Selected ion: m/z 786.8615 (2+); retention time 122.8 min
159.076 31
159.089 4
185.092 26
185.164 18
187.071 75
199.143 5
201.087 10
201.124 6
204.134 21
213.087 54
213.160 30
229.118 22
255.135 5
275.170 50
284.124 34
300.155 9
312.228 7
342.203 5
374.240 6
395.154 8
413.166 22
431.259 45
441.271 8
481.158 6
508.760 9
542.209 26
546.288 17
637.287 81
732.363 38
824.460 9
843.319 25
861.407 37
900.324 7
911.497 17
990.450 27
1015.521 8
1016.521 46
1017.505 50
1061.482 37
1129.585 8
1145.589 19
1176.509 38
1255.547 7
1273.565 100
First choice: DALPDAEEWDGVAGK
Confidence in the match: firm
Modified residues: none; Chemical formula: C68H101N17O26; Error: -1.2 ppm; Matched intensity: 71%; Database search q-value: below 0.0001; From protein: Ferredoxin 1 (fdxA, Q9HY07); Location: 87-101; Taxon: Pseudomonas aeruginosa; Order not fixed by the main ion series: D1-A2, G14-K15
Assignments: [(204.134, "y2"), (275.170, "y3"), (374.240, "y4"), (431.259, "y5"), (546.288, "y6"), (732.363, "y7"), (861.407, "y8"), (990.450, "y9"), (1061.482, "y10"), (1176.509, "y11"), (1273.565, "y12"), (637.287, "y12^2"), (187.071, "b2"), (300.155, "b3"), (1255.547, "y12-H2O"), (159.076, "a2"), (185.092, "int. PD-CO"), (201.087, "int. AE"), (213.087, "int. PD"), (284.124, "int. PDA"), (413.166, "int. PDAE"), (542.209, "int. PDAEE"), (159.089, "imm(W)")]

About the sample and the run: The sample analysed here came from Pseudomonas aeruginosa PAO1. Cell pellets lysed in HEPES/SDS, benzonase, DTT/iodoacetamide, magnetic bead (SP3-like) clean-up, trypsin digestion; C18 nanoLC 240-min gradient on Q Exactive, DDA top10 and DIA 24 m/z windows. Experimental condition: material: cells; medium: M9 minimal medium; time: 16 h (mid-log phase). Protease for the digest: trypsin. The spectra were recorded on Q Exactive.